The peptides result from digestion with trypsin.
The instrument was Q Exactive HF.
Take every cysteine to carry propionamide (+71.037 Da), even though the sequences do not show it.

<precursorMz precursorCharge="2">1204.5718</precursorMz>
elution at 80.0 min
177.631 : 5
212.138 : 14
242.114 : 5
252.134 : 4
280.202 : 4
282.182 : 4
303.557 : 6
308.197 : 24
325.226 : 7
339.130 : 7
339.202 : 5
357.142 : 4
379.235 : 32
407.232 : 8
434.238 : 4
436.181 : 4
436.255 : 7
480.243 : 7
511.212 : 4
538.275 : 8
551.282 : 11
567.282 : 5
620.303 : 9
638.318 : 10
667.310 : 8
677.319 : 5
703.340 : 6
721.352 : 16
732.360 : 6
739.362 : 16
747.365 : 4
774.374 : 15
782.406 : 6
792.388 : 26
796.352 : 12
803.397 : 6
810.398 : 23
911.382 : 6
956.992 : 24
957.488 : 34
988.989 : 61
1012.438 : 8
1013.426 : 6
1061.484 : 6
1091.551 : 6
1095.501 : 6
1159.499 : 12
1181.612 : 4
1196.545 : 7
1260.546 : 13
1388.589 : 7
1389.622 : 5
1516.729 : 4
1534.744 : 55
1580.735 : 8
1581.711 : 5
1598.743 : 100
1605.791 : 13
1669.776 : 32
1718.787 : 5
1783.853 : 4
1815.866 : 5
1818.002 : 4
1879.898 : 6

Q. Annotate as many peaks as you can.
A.
407.232	y3
538.275	y4
667.310	y5
796.352	y6
911.382	y7
1012.438	y8
1159.499	y9
1260.546	y10
1598.743	y13
1669.776	y14
1879.898	y16
988.989	y17(2+)
739.362	b8
810.398	b9
732.360	y6-CH4SO
1095.501	y9-CH4SO
1196.545	y10-CH4SO
1534.744	y13-CH4SO
1580.735	y13-H2O
1581.711	y13-NH3
956.992	y17-CH4SO(2+)
242.114	b3-H2O
357.142	b4-H2O
511.212	b6-H2O
721.352	b8-H2O
792.388	b9-H2O
782.406	a9
252.134	internal GPP
282.182	internal PLA
308.197	internal PPL
339.202	internal PLQ
379.235	internal PPLA
957.488	y17-CH4SO(2+)+i

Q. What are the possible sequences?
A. ATSN(+0.98)GPPLAPLQTFTDEEMM(+15.99)IK [0.95]

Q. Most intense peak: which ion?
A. The peak at m/z 1598.743 is y13: the last 13 residues (PLQTFTDEEMMIK), charge 1+.

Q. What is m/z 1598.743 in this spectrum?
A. m/z 1598.743, ion y13, the last 13 residues (PLQTFTDEEMMIK), charge 1+.

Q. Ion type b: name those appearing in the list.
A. b8 and b9.

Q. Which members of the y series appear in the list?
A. y3, y4, y5, y6, y7, y8, y9, y10, y13, y14, y16 and y17.